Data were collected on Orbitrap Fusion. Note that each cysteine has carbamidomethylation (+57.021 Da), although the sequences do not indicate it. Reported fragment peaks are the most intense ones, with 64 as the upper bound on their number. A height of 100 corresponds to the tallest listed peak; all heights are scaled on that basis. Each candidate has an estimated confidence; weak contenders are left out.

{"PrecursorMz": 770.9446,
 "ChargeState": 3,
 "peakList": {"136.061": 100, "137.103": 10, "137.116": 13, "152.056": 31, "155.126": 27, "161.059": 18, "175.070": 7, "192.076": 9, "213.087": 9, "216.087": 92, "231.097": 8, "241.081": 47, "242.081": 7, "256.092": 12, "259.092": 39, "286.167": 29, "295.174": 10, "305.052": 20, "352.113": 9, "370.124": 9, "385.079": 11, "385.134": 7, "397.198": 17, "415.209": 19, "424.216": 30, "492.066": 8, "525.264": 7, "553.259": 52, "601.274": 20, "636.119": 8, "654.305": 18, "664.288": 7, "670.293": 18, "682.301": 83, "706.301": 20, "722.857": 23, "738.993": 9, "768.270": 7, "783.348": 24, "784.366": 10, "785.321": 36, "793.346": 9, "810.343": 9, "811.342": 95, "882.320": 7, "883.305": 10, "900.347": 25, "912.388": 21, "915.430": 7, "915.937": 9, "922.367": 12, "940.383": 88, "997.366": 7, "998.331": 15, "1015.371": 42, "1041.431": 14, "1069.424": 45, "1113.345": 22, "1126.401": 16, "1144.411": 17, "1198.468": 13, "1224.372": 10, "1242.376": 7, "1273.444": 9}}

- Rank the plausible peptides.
  R(+10.01)GAEEEEEEEDDDS(+79.97)GEEMK(+8.01)
Probability correct: 99%

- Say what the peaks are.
  155.126 is y1 +K(+8.01), 286.167 is y2 +M, 415.209 is y3 +E, 601.274 is y5 +GE, 768.270 is y6 +S(+79.97), 998.331 is y8 +DD, 1113.345 is y9 +D, 295.174 is b3 +R(+10.01)GA, 424.216 is b4 +E, 553.259 is b5 +E, 682.301 is b6 +E, 811.342 is b7 +E, 940.383 is b8 +E, 1069.424 is b9 +E, 1198.468 is b10 +E, 137.116 is y1-H2O, 397.198 is y3-H2O, 670.293 is y6-H3PO4, 785.321 is y7-H3PO4, 900.347 is y8-H3PO4, 1015.371 is y9-H3PO4, 1144.411 is y10-H3PO4, 1224.372 is y10-H2O, 664.288 is b6-H2O, 922.367 is b8-H2O, 525.264 is a5, 654.305 is a6, 783.348 is a7, 912.388 is a8, 1041.431 is a9, 231.097 is int EE-CO, 241.081 is int EE-H2O, 259.092 is int EE, 242.081 is int EE-H2O+i

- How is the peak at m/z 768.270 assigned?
  That's y6 at m/z 768.270, in other words the last 6 residues (SGEEMK), charge 1+.